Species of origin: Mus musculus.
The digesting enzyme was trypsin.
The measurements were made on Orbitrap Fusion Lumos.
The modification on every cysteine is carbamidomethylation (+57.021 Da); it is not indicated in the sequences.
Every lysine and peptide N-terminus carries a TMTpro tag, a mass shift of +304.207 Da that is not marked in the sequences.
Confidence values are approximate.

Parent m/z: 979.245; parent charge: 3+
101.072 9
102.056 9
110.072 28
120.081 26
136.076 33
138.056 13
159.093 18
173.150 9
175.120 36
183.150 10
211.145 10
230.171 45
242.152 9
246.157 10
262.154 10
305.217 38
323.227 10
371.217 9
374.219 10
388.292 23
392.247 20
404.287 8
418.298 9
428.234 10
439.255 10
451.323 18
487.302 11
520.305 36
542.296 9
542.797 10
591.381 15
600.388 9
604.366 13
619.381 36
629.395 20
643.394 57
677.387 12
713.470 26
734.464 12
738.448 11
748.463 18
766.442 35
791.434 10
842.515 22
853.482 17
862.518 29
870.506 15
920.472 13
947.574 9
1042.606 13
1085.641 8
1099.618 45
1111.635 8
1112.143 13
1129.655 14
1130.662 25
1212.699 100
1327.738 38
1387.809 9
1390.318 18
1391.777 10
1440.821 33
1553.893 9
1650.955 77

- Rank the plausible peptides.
  SQVFSKPILDLGAEELILQAR
Confidence: 99%
Lower-ranked matches: none

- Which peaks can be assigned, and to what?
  {"Imm-Q": 101.072, "Imm-E": 102.056, "Imm-F": 120.081, "y1": 175.120, "internal-PI-28": 183.150, "internal-PI": 211.145, "internal-LQ": 242.152, "y2": 246.157, "tag ion": 305.217, "y3": 374.219, "b1": 392.247, "internal-PILD": 439.255, "y4": 487.302, "b2": 520.305, "a3": 591.381, "y5": 600.388, "b3": 619.381, "b6(2+)": 643.394, "y6": 713.470, "a4": 738.448, "b8(2+)": 748.463, "b4": 766.442, "y7": 842.515, "b5": 853.482, "b10(2+)": 862.518, "b12(2+)": 947.574, "y9": 1042.606, "y17(2+)": 1085.641, "y10": 1099.618, "b15(2+)": 1112.143, "y11": 1212.699, "y12": 1327.738, "y13": 1440.821, "y14": 1553.893, "y15": 1650.955}

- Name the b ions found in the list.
  b1, b2, b3, b4, b5, b6, b8, b10, b12 and b15.

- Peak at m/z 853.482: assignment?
  Peak at m/z 853.482, assigned b5: the first 5 residues (SQVFS), charge 1+.

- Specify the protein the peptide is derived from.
  Armadillo repeat-containing protein 6 (Armc6, Q8BNU0), residues 412 to 432.